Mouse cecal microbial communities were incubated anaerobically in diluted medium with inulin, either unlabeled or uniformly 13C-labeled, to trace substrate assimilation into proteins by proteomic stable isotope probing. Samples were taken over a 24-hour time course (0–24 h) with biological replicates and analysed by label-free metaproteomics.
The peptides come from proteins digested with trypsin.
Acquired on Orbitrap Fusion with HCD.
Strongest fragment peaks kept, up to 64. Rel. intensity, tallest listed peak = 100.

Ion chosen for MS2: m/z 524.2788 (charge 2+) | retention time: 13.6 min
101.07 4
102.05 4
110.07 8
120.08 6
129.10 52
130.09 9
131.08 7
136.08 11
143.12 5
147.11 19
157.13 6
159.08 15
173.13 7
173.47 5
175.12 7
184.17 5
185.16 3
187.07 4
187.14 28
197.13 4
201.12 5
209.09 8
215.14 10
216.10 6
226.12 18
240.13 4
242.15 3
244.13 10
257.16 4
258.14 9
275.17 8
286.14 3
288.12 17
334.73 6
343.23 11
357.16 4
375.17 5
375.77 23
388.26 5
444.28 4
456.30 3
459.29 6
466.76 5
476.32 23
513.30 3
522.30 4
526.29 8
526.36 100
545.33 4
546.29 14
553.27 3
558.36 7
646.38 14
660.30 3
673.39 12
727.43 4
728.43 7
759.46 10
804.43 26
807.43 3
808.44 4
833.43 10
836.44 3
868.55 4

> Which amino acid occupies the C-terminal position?
The residue is lysine (K).

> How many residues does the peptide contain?
It has 9 residues.

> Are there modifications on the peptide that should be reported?
None.

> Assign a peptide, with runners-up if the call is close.
DKMDVALQK (99%)

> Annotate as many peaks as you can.
y1 = 147.11; y2 = 275.17; y3 = 388.26; y4 = 459.29; y5 = 558.36; y6 = 673.39; y7 = 804.43; y8²⁺ = 466.76; b2 = 244.13; b3 = 375.17; b6 = 660.30; y1-H2O = 129.10; y1-NH3 = 130.09; y2-H2O = 257.16; y2-NH3 = 258.14; b2-H2O = 226.12; b3-H2O = 357.16; internal DVA = 286.14; imm. Q = 101.07

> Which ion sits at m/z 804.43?
The ion at m/z 804.43 is y7, corresponding to the last 7 residues (MDVALQK), charge 1+.

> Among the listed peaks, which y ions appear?
y1, y2, y3, y4, y5, y6, y7 and y8.

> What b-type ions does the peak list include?
b2, b3 and b6.

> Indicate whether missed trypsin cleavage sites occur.
The chain stayed uncut after K2, which makes 1.